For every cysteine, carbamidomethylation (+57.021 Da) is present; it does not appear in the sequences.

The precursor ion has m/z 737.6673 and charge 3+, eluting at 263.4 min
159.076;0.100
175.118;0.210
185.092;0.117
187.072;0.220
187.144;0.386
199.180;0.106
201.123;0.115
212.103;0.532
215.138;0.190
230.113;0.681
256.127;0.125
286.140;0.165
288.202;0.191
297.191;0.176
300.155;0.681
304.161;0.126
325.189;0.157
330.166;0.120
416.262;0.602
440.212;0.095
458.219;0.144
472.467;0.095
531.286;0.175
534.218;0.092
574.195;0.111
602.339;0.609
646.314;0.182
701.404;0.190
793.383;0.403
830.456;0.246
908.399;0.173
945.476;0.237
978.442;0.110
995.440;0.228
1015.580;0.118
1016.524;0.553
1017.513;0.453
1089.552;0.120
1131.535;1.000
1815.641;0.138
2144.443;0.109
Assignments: y(1) +R (175.12), y(2) +E (304.16), y(4) +QV (531.29), y(5) +D (646.31), y(6) +F (793.38), y(7) +D (908.40), y(8) +S (995.44), b(2) +DA (187.07), b(3) +I (300.16), a(2) (159.08)
Match: DAIITGLNECESDFDQVER (confidence 0.99)
Mods: only the fixed ones
Error: +0.1 ppm
Explained intensity: 24%
Bonds covered: 9 of 18
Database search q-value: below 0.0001
Protein match: W2 domain-containing protein (TRIADDRAFT_63688, B3RQ61)
Residues: 24-42
Order not shown by the fragments: D1-A2, I4-E11, Q16-V17
Looks chimeric with: GATLDADEVWGALR, charge 2, m/z 737.37; its peaks: b(3) (230.11), y(2) (288.20), y(4) (416.26), y(5) (602.34), y(6) (701.40), y(7) (830.46), y(8) (945.48), y(10) (1131.54)

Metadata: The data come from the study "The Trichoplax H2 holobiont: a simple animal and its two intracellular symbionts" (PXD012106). Material from Trichoplax sp. H2 was analysed. Sample conditions: material: whole animals. The proteins had been digested by trypsin. Fragmentation was carried out by HCD, with Q Exactive as the instrument.